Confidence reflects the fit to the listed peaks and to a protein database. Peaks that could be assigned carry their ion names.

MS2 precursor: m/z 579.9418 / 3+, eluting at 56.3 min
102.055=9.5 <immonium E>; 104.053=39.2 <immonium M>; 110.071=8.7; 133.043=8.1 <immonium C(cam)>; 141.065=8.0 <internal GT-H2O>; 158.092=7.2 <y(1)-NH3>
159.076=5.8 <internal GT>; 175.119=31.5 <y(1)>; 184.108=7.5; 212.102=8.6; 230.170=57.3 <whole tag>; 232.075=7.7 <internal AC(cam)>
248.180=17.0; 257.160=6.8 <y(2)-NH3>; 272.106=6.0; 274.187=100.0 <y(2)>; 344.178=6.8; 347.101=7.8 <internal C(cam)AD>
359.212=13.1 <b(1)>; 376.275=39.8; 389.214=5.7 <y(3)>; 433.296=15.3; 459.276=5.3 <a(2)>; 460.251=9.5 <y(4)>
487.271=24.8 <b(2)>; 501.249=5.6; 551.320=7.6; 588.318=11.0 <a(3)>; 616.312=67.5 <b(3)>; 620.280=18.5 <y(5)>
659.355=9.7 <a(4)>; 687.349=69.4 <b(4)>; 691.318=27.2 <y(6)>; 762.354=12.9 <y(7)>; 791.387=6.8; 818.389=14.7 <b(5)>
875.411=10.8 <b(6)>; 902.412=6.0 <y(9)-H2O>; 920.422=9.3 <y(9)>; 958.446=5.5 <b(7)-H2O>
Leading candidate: (tmt)-EQEAMGTAAC(cam)ADVR [very strong]
Precursor mass error: +0.6 ppm; Intensity explained: 82%; Bonds covered: 13 of 13; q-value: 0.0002; Protein's organism: Mus musculus; Measured neutral mass: 1736.804 Da; Stretches of unproven order: none

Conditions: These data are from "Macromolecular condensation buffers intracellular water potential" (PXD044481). Biological source: Mus musculus. Recorded for this sample: material: primary lung fibroblasts; tmt channels: control, hypoosmotic, hyperosmotic, low temperature, high temperature (duplicates) mixed in one run. Protein cleavage by trypsin. Instrument and fragmentation method: Q Exactive, HCD.